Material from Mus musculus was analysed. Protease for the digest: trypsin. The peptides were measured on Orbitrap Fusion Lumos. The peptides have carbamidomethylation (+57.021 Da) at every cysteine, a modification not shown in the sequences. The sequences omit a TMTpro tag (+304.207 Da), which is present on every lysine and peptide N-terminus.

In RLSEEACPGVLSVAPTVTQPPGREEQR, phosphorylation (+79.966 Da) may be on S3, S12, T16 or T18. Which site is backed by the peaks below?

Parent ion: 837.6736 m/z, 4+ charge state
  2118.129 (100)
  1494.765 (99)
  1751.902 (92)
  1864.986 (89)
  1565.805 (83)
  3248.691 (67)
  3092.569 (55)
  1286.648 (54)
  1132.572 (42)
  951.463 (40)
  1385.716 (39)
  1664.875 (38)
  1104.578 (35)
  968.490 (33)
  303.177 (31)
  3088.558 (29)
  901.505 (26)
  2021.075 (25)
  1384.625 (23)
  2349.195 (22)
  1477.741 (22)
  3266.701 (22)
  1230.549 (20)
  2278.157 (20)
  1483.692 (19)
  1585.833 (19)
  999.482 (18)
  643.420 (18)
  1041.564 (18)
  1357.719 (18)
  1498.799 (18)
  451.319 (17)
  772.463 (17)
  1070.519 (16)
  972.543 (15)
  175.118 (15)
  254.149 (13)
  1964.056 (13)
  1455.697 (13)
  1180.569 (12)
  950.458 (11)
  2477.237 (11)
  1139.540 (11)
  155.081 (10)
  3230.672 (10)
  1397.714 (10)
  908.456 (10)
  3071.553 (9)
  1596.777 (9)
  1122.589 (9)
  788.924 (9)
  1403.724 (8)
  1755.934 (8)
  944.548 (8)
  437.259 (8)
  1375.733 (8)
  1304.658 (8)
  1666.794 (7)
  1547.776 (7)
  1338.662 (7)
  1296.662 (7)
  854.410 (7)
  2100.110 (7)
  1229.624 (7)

Answer: S3 (RLS[Phospho]EEACPGVLSVAPTVTQPPGREEQR). Checked against y16 at 1751.902, y17 at 1864.986 and y20 at 2118.129: S3 fits, no fit for S12. Agreement with y13 at 1494.765, y16 at 1751.902 and y20 at 2118.129 is found for S3 but not for T16. It is S3, and not T18, that fits y13 at 1494.765, y16 at 1751.902 and y20 at 2118.129.

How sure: 99%
Fragment annotation:
175.118: y1
303.177: y2
968.490: y8
1296.662: y11
1397.714: y12
1494.765: y13
1565.805: y14
1664.875: y15
1751.902: y16
1864.986: y17
1964.056: y18
2021.075: y19
2118.129: y20
2278.157: y21
2349.195: y22
999.482: b5
1070.519: b6
1230.549: b7
1384.625: b9
1483.692: b10
1596.777: b11
2477.237: b20
854.410: y7-NH3
951.463: y8-NH3
1180.569: y10-NH3
1477.741: y13-NH3
2100.110: y20-H2O
1338.662: y25-H3PO4++
643.420: b3-H3PO4
772.463: b4-H3PO4
901.505: b5-H3PO4
972.543: b6-H3PO4
1132.572: b7-H3PO4
1229.624: b8-H3PO4
1286.648: b9-H3PO4
1385.716: b10-H3PO4
1498.799: b11-H3PO4
1585.833: b12-H3PO4
1666.794: b12-NH3
1755.934: b14-H3PO4
1455.697: a10
155.081: int PG
254.149: int PGV